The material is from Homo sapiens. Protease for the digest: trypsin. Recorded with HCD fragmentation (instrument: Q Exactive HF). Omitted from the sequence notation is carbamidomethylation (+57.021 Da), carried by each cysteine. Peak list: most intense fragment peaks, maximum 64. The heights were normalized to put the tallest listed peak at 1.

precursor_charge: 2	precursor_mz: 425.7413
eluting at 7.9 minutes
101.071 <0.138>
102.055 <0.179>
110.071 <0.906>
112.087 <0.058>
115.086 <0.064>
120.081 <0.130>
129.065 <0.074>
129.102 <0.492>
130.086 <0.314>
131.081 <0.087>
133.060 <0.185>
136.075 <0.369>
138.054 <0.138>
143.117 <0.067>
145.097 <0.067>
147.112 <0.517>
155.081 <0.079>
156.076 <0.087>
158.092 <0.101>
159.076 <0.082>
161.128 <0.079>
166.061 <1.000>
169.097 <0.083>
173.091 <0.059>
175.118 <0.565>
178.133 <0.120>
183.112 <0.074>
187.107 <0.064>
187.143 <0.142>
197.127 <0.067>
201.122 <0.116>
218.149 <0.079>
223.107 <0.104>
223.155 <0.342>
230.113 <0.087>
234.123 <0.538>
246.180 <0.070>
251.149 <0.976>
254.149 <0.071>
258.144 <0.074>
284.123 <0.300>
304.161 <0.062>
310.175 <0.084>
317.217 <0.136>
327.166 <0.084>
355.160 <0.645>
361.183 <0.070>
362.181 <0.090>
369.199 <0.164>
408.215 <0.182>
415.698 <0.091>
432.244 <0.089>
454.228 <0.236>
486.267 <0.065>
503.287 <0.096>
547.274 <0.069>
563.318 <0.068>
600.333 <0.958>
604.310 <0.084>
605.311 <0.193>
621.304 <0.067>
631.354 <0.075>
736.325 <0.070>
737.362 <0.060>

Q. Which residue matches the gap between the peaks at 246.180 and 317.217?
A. They sit 71.037 apart, and that matches alanine (A) (residue mass 71.037).

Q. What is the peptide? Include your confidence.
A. IHPADAVK, 0.99

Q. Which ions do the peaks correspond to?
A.
H immonium: 110.07
y1-H2O+: 129.10
y1-NH3+: 130.09
y1+: 147.11
a2+: 223.16
y2+: 246.18
b2+: 251.15
internal PAD: 284.12
y3+: 317.22
internal PADA: 355.16
y7++: 369.20
y4+: 432.24
internal PADAV: 454.23
y6+: 600.33